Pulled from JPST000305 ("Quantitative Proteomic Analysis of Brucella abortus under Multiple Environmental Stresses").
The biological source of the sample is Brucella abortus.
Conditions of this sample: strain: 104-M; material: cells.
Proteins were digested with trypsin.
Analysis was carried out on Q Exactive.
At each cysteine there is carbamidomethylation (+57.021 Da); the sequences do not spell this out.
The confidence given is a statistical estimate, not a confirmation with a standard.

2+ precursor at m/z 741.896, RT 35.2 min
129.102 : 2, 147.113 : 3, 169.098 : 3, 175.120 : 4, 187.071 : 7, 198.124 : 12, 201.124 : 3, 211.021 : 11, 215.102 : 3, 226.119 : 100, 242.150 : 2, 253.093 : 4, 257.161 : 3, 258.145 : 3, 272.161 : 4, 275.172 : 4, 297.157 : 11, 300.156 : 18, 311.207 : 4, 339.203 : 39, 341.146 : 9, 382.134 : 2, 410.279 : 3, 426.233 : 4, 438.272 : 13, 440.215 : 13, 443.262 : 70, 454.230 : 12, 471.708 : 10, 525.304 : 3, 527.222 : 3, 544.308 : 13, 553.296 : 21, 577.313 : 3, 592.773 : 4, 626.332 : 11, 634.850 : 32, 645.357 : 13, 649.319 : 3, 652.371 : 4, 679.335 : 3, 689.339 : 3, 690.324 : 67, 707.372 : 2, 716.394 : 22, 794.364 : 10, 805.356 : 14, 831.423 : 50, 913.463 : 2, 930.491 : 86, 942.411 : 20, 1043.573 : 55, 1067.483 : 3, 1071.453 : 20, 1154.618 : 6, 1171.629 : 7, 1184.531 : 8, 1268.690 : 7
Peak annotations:
- 147.113: y1
- 275.172: y2
- 443.262: y4
- 544.308: y5
- 645.357: y6
- 716.394: y7
- 831.423: y8
- 930.491: y9
- 1043.573: y10
- 1171.629: y11
- 1268.690: y12
- 634.850: y12++
- 215.102: b2
- 440.215: b4
- 553.296: b5
- 652.371: b6
- 129.102: y1-H2O
- 257.161: y2-H2O
- 258.145: y2-NH3
- 426.233: y4-NH3
- 913.463: y9-NH3
- 1154.618: y11-NH3
- 577.313: y11-H2O++
- 626.332: y12-NH3++
- 525.304: a5
- 169.098: internal PA
- 198.124: internal PQ-CO
- 226.119: internal PQ
- 242.150: internal QI
- 297.157: internal PAQ
- 339.203: internal PQI
- 341.146: internal DPQ
- 438.272: internal PQIV
- 454.230: internal DPQI
Peptide: VDPQIVDATTPAQK, very high
Mods: none; Elemental formula: C64H107N17O23; Monoisotopic mass: 1481.7726 Da; Matched intensity: 74%; Bonds covered: 11 of 13; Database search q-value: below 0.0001; Protein: HlyD family secretion protein (BruAb2_0846, Q577E6); Protein positions: 392-405; Protein's organism: Brucella abortus; Precursor neutral mass: 1481.777 Da; Residues the ladder does not order: V1-D2, P11-A12
Apparently also in the isolation window: GEILEHDPMASER (2+), giving y1 175.120, b2 187.071, b3 300.156, y6 690.324, b7 794.364, y7 805.356, y8 942.411, y9 1071.453, y10 1184.531